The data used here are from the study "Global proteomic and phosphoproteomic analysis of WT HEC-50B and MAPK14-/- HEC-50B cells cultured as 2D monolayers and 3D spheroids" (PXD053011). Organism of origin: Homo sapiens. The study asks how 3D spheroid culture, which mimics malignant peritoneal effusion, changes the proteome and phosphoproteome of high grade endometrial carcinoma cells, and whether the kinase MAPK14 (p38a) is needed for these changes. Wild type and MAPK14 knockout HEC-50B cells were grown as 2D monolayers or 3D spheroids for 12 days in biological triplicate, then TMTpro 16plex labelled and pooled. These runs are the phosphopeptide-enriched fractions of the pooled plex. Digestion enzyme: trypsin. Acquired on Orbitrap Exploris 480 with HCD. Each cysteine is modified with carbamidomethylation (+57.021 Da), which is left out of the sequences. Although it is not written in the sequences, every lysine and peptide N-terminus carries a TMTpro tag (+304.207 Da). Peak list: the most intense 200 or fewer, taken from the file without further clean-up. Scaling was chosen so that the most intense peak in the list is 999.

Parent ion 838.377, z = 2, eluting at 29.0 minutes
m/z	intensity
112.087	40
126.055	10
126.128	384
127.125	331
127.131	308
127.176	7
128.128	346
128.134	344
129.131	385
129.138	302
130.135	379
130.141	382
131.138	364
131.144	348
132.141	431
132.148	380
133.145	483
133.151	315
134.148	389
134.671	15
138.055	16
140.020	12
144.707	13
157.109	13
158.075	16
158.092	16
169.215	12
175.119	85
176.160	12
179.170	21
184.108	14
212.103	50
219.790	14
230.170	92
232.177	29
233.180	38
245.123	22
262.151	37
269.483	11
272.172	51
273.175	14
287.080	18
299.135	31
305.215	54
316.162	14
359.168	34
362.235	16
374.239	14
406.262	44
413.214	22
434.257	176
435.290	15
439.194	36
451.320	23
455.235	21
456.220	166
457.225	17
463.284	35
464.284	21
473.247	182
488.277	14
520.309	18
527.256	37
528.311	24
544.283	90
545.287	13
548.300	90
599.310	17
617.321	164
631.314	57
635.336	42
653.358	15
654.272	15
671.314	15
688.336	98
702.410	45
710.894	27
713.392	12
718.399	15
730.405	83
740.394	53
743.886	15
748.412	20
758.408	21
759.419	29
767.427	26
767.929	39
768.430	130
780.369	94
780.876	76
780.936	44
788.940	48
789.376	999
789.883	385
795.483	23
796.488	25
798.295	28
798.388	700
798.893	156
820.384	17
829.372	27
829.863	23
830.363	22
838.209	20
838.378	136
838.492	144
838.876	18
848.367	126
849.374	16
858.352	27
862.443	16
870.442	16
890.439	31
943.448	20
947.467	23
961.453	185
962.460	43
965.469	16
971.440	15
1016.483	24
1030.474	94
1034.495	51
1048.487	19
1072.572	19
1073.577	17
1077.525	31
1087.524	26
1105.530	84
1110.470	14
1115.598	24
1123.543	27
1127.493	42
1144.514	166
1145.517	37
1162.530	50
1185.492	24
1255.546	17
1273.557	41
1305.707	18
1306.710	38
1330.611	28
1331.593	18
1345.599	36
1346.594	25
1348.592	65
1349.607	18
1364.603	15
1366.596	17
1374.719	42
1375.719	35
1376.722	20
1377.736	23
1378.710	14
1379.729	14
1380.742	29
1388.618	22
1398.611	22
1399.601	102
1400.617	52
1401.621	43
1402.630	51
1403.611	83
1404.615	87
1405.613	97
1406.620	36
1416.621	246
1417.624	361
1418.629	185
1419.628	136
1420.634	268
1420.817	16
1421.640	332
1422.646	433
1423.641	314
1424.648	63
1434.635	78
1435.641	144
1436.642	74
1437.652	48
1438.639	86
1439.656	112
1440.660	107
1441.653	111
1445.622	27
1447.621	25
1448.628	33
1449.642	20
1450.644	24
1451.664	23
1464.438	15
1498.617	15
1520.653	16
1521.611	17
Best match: ENS(ph)LCGSAPNSR 99%
Modifications: phosphorylation on S3
Calculated mass: 1674.7357 Da
Matched intensity: 49%
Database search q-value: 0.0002
Order taken from the database: P9-N10
Annotation: 112.087 is imm R-NH3; 126.128 is tag reporter; 127.125 is tag reporter; 127.131 is tag reporter; 128.128 is tag reporter; 128.134 is tag reporter; 129.131 is tag reporter; 129.138 is tag reporter; 130.135 is tag reporter; 130.141 is tag reporter; 131.138 is tag reporter; 131.144 is tag reporter; 132.141 is tag reporter; 132.148 is tag reporter; 133.145 is tag reporter; 133.151 is tag reporter; 134.148 is tag reporter; 157.109 is y(1)-H2O; 158.092 is y(1)-NH3; 175.119 is y(1); 245.123 is y(2)-NH3; 262.151 is y(2); 299.135 is internal PNS; 305.215 is tag ion; 316.162 is y(6) 2+; 359.168 is y(3)-NH3; 406.262 is a(1); 434.257 is b(1); 455.235 is y(4)-H2O; 456.220 is y(4)-NH3; 457.225 is y(4)-NH3 13C; 473.247 is y(4); 520.309 is a(2); 527.256 is y(5)-NH3; 544.283 is y(5); 545.287 is y(5) 13C; 548.300 is b(2); 617.321 is b(3)-H3PO4; 631.314 is y(6); 671.314 is y(7)-NH3; 688.336 is y(7); 730.405 is b(4)-H3PO4; 829.372 is p-H2O 2+; 829.863 is p-NH3 2+; 830.363 is p-NH3 2+ 13C; 838.378 is p 2+; 838.876 is p 2+ 13C; 848.367 is y(8); 849.374 is y(8) 13C; 890.439 is b(5)-H3PO4; 943.448 is y(9)-H2O; 961.453 is y(9); 962.460 is y(9) 13C; 1030.474 is y(10)-H3PO4; 1034.495 is b(7)-H3PO4; 1105.530 is b(8)-H3PO4; 1144.514 is y(11)-H3PO4; 1145.517 is y(11)-H3PO4 13C; 1185.492 is b(8)-H2O